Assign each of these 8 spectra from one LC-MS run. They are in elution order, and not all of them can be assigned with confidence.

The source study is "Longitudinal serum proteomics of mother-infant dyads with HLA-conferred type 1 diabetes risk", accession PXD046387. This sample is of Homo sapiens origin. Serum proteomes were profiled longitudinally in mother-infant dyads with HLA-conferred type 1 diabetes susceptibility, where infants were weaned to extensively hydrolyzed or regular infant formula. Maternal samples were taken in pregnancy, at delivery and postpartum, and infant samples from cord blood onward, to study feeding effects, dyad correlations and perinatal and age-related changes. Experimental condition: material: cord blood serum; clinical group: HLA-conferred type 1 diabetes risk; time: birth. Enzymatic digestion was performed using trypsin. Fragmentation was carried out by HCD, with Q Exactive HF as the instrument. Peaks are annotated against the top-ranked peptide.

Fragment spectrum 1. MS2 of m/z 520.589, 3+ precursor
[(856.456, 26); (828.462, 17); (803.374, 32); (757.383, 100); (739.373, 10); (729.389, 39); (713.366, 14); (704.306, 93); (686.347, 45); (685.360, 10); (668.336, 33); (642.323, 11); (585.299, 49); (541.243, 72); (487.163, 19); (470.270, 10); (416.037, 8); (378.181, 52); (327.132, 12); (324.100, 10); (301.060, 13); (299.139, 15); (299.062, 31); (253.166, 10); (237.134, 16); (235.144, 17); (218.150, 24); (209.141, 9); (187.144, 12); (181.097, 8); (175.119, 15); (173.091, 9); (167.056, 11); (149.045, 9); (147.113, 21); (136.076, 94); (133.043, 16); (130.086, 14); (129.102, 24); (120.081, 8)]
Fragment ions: 129.102: y1-H2O, 130.086: y1-NH3, 133.043: Imm-C(cam), 136.076: Imm-Y, 147.113: y1, 173.091: internal-TA, 218.150: y2, 253.166: b2-NH3, 299.139: internal-YY-CO, 324.100: internal-YC[+57.0215], 327.132: internal-YY, 378.181: y3, 470.270: b4, 487.163: internal-YYC[+57.0215], 541.243: y4, 585.299: b5, 668.336: b6-H2O, 686.347: b6, 704.306: y5, 729.389: a7, 739.373: b7-H2O, 757.383: b7, 803.374: y6, 828.462: a8, 856.456: b8
Putative peptide: LRAEDTAVYYC[+57.0215]AK - confident, 99%
Chemical formula: C68H106N18O22S; Cleavages seen: 9 of 12; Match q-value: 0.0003; Specificity: one end was not made by the enzyme

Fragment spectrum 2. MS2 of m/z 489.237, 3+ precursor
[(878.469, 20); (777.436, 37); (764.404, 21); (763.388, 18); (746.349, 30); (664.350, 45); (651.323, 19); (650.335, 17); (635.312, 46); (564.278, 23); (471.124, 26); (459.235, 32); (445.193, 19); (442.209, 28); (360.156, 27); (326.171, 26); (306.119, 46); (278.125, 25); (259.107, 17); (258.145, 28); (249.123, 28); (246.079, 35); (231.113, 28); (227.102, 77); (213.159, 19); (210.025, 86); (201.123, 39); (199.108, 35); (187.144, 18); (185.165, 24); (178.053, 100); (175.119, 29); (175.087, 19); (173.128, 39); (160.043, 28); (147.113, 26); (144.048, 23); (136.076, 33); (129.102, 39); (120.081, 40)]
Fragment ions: 120.081: Imm-F, 129.102: y1-H2O, 147.113: y1, 249.123: a2, 258.145: y2-NH3, 259.107: b2-H2O, 326.171: internal-PEV, 360.156: b3-H2O, 459.235: y3-H2O, 564.278: y4, 635.312: y5, 746.349: y6-NH3, 763.388: y6
Putative peptide: EFTPEVQASW[+15.9949]QK - possible, 40%; something unlisted - possible, 60%

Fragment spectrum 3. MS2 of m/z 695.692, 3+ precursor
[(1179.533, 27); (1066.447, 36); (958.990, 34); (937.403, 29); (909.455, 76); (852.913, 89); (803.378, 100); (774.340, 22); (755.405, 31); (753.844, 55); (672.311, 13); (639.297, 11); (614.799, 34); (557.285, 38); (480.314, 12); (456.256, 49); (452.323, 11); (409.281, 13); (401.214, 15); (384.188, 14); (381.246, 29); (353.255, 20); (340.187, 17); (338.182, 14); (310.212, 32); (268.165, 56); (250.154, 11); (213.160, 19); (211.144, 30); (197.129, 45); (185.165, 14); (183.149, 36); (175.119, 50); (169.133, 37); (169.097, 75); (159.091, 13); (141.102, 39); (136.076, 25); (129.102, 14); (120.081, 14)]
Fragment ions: 136.076: Imm-Y, 141.102: a2, 169.097: b2, 169.133: internal-PV-CO, 175.119: y1, 183.149: internal-IP-CO, 185.165: internal-VL-CO, 197.129: internal-PV, 211.144: internal-IP, 213.160: internal-VL, 250.154: b3-H2O, 268.165: b3, 310.212: internal-PVL, 340.187: internal-IPE, 353.255: a4, 381.246: b4, 384.188: y3-NH3, 401.214: y3, 409.281: internal-PVLV, 452.323: a5, 456.256: y8^2, 480.314: b5, 557.285: y10^2, 614.799: y11^2, 672.311: y12^2, 753.844: y13^2, 755.405: y7, 803.378: y14^2, 852.913: y15^2, 909.455: y16^2, 958.990: y17^2
Putative peptide: APVLVVYDDSDRPSGIPER - confident, 99%
Chemical formula: C91H145N25O31; Cleavages seen: 12 of 18; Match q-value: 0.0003; Protein's organism: Homo sapiens; Specificity: one end was not made by the enzyme

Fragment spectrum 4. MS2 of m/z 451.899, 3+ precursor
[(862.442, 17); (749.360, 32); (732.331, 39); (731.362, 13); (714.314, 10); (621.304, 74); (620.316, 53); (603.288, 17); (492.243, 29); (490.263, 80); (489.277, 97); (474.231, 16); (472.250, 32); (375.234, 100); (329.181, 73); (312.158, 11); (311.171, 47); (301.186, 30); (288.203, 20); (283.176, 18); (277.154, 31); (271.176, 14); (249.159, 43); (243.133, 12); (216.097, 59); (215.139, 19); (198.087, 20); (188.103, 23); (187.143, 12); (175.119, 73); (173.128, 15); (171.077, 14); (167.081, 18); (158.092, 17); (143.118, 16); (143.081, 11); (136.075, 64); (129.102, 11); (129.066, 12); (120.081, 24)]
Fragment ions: 136.075: Imm-Y, 158.092: y1-NH3, 175.119: y1, 187.143: internal-TL-CO, 188.103: a2, 198.087: b2-H2O, 215.139: internal-TL, 216.097: b2, 249.159: internal-LY-CO, 271.176: y2-NH3, 277.154: internal-LY, 288.203: y2, 301.186: a3, 311.171: b3-H2O, 312.158: b3-NH3, 329.181: b3, 375.234: y3, 472.250: y4-H2O, 474.231: b4-H2O, 490.263: y4, 492.243: b4, 603.288: y5-H2O, 620.316: y10^2, 621.304: y5, 732.331: y6-NH3, 749.360: y6, 862.442: y7
Putative peptide: NTLYLQMN[+0.9840]SLR - possible, 55%; NTLYLQ[+0.9840]MNSLR - possible, 45%
The site of the modification is ambiguous.

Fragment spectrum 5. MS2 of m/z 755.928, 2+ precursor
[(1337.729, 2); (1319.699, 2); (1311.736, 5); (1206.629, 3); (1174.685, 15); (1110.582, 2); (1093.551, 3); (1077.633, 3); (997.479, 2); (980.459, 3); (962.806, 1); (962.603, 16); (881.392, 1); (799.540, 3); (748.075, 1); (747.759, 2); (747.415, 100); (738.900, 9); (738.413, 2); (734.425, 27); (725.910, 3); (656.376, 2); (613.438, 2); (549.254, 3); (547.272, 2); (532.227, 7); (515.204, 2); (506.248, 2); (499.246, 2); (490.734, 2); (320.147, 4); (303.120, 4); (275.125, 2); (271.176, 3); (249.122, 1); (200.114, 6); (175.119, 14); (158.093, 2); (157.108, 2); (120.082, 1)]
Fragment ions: 157.108: y1-H2O, 158.093: y1-NH3, 175.119: y1, 200.114: b1, 271.176: y2-NH3, 320.147: b2-NH3, 490.734: b8-NH3^2, 499.246: b8^2, 532.227: b4-NH3, 547.272: b9-NH3^2, 549.254: b4, 613.438: y5, 656.376: y11^2, 747.415: precursor-NH3^2, 799.540: y7, 881.392: b7-NH3, 962.603: y8, 980.459: b8-NH3, 997.479: b8, 1077.633: y9, 1093.551: b9-NH3, 1110.582: b9, 1174.685: y10, 1206.629: b10-NH3, 1311.736: y11, 1319.699: b11-NH3
Putative peptide: [+43.0058]-RHPDYSVVLLLR - probable, 90%
Chemical formula: C68H111N21O18; Cleavages seen: 9 of 11; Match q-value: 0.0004; Protein's organism: Homo sapiens

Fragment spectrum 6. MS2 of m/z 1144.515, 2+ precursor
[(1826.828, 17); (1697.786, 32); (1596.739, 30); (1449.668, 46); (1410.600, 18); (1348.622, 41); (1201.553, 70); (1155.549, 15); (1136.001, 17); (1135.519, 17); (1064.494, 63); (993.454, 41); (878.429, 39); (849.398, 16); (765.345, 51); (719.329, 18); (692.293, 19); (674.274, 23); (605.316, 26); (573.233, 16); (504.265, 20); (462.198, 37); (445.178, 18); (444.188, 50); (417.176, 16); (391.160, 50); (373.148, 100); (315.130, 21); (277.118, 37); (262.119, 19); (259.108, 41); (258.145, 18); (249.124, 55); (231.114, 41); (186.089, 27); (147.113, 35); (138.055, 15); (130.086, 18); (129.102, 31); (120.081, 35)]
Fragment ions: 120.081: Imm-F, 129.102: y1-H2O, 130.086: y1-NH3, 147.113: y1, 186.089: internal-NA, 249.124: a2, 258.145: y2-H2O, 259.108: b2-H2O, 262.119: internal-FN, 277.118: b2, 315.130: internal-NAE, 373.148: b3-H2O, 391.160: b3, 444.188: b4-H2O, 462.198: b4, 504.265: y4, 573.233: b5-H2O, 605.316: y5, 674.274: b6-H2O, 692.293: b6, 765.345: y6, 849.398: y14^2, 878.429: y7, 993.454: y8, 1064.494: y9, 1135.519: precursor-H2O^2, 1136.001: precursor-NH3^2, 1201.553: y10, 1348.622: y11, 1410.600: b12, 1449.668: y12, 1596.739: y13, 1697.786: y14, 1826.828: y15
Putative peptide: EFNAETFTFHADIC[+57.0215]TLS[+27.9949]EK - probable, 85%; something unlisted - unlikely, 15%
Chemical formula: C101H146N24O35S; Cleavages seen: 15 of 18; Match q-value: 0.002; Protein's organism: Homo sapiens

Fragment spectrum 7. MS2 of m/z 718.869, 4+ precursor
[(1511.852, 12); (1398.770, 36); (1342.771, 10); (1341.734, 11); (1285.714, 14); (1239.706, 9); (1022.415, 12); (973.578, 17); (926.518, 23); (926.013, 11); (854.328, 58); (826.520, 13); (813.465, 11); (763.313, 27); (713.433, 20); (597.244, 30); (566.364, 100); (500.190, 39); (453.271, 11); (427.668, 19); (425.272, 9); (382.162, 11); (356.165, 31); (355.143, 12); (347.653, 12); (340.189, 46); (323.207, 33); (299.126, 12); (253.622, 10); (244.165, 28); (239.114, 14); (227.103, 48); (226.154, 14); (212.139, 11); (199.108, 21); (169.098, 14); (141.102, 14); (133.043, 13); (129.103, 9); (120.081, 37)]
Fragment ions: 120.081: Imm-F, 129.103: y1-H2O, 133.043: Imm-C(cam), 141.102: internal-PA-CO, 169.098: internal-PA, 199.108: internal-PE-CO, 226.154: y2-H2O, 227.103: internal-PE, 239.114: b2, 244.165: y2, 299.126: b5^2, 323.207: internal-PPK, 347.653: b6^2, 355.143: internal-C[+57.0215]PP, 427.668: b7^2, 453.271: internal-PELL, 500.190: b4, 566.364: y5, 597.244: b5, 713.433: y6, 826.520: y7, 854.328: b7, 926.013: y17^2, 926.518: y17^2 iso1, 973.578: y8, 1022.415: b9, 1341.734: y12, 1398.770: y13, 1511.852: y14
Putative peptide: THTC[+57.0215]PPC[+57.0215]PAPELLGGPS[+27.9949]VFLFPPKPK - probable, 85%; something unlisted - unlikely, 15%
Chemical formula: C133H202N32O35S2; Cleavages seen: 14 of 25; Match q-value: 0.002

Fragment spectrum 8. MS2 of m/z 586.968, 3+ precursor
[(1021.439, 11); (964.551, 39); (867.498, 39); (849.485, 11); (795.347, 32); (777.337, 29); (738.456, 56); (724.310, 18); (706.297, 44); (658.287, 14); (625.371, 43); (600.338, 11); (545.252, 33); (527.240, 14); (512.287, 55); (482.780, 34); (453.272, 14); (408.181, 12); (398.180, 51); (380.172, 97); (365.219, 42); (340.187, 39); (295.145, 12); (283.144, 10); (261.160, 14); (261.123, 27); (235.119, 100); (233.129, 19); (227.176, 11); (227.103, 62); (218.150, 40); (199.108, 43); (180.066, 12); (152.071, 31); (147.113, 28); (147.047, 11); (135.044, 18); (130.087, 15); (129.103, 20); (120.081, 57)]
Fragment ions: no assignments
Putative peptide: unknown